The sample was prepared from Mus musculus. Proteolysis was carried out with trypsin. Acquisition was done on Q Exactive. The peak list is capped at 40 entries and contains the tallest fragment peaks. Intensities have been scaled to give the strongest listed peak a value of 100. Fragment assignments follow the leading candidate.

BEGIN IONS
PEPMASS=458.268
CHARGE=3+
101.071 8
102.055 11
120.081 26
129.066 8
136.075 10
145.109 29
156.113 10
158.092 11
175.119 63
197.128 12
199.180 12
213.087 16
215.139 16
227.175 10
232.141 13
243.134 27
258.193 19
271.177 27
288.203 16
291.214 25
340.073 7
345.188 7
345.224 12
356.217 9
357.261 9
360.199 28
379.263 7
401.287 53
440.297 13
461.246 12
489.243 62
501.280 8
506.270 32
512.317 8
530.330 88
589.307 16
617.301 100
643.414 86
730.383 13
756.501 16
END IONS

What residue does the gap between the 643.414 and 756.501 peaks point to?
Observed 113.087, residue mass 113.084, matched to leucine or isoleucine (L/I).

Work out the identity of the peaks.
175.119 y1 +R | 288.203 y2 +L | 401.287 y3 +I | 530.330 y4 +E | 643.414 y5 +L | 756.501 y6 +I | 232.141 b1 +(+144.10)-S | 360.199 b2 +Q | 489.243 b3 +E | 617.301 b4 +Q | 730.383 b5 +I | 158.092 y1-NH3 | 271.177 y2-NH3 | 512.317 y4-H2O | 461.246 a3 | 589.307 a4 | 199.180 internal IL-CO | 215.139 internal LE-CO | 227.175 internal IL | 243.134 internal LE | 356.217 internal ILE | 101.071 imm Q | 102.055 imm E | 145.109 whole tag

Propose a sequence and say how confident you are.
(+144.10)-SQEQILEILR (firm)

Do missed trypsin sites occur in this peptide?
No missed sites.

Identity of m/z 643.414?
The peak at m/z 643.414 is y5: the last 5 residues (LEILR), charge 1+.

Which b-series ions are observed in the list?
b1, b2, b3, b4 and b5.